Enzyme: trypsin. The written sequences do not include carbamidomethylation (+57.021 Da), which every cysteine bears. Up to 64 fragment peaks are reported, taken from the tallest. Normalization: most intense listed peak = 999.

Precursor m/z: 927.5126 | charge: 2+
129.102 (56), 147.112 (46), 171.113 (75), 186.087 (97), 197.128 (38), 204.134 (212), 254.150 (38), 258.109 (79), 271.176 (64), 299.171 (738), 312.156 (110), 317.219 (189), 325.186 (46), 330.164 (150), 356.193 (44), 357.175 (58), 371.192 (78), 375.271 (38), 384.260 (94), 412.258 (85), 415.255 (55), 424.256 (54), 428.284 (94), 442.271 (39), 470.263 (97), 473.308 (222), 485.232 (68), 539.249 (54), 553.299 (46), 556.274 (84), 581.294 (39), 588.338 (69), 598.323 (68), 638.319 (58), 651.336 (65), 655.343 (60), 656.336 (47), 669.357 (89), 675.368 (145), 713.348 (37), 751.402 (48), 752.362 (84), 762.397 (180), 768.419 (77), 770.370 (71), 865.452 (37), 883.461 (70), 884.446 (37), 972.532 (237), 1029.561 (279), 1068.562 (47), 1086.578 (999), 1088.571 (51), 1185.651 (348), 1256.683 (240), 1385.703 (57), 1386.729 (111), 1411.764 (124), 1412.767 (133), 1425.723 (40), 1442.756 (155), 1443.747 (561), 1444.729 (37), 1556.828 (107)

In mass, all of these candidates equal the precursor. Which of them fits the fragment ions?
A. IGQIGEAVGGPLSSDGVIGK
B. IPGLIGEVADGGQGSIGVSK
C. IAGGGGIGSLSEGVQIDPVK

IGQIGEAVGGPLSSDGVIGK, labeled A.

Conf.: 0.90
Annotation:
y1-H2O: 129.102
y1: 147.112
b2: 171.113
int. GQ: 186.087
y2: 204.134
int. GEA: 258.109
a3: 271.176
b3: 299.171
y3: 317.219
int. GGPL: 325.186
int. GQIG: 356.193
int. GEAV: 357.175
int. IGEA: 371.192
a4: 384.260
b4: 412.258
y5: 473.308
b6-NH3: 581.294
y6: 588.338
b6: 598.323
b7-H2O: 651.336
b7: 669.357
y7: 675.368
b8-NH3: 751.402
y8: 762.397
b8: 768.419
b10-NH3: 865.452
y10: 972.532
y11: 1029.561
y12-H2O: 1068.562
y12: 1086.578
y13: 1185.651
y14: 1256.683
y16-NH3: 1425.723
y16: 1442.756